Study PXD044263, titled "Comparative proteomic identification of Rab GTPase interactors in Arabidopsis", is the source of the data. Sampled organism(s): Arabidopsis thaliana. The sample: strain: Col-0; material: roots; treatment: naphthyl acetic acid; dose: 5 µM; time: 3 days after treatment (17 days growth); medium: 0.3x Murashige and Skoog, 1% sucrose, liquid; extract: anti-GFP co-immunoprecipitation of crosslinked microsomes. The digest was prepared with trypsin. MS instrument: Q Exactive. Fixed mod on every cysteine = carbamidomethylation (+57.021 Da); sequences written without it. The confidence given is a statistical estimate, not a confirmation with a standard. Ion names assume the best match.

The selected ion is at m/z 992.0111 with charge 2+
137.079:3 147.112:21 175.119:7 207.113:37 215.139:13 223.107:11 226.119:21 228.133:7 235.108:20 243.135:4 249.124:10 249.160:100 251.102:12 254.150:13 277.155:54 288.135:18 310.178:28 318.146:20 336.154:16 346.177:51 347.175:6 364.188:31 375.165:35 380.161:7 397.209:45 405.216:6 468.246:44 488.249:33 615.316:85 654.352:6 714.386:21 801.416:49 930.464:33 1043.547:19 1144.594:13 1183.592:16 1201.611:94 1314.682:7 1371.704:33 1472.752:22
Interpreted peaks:
m/z 147.11: y1 +K
m/z 310.18: y2 +Y
m/z 397.21: y3 +S
m/z 468.25: y4 +A
m/z 615.32: y5 +F
m/z 714.39: y6 +V
m/z 801.42: y7 +S
m/z 930.46: y8 +E
m/z 1043.55: y9 +L
m/z 1144.59: y10 +T
m/z 1201.61: y11 +G
m/z 1314.68: y12 +I
m/z 1371.70: y13 +G
m/z 1472.75: y14 +T
m/z 277.16: b2 +LY
m/z 364.19: b3 +S
m/z 1183.59: y11-H2O
m/z 346.18: b3-H2O
m/z 249.16: a2
m/z 207.11: int(SF-CO)
m/z 215.14: int(TL)
m/z 223.11: int(YS-CO)
m/z 228.13: int(GIG)
m/z 235.11: int(SF)
m/z 243.14: int(LE)
m/z 249.12: int(FT)
m/z 251.10: int(YS)
m/z 318.15: int(SFT-H2O)
m/z 336.15: int(SFT)
m/z 405.22: int(SVFA)
Peptide candidates:
1. LYSFTGIGTLESVFASYK: almost certain
PTMs: none | Mass error: +2.0 ppm | Matched intensity: 86% | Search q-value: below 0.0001 | Observed mass: 1982.008 Da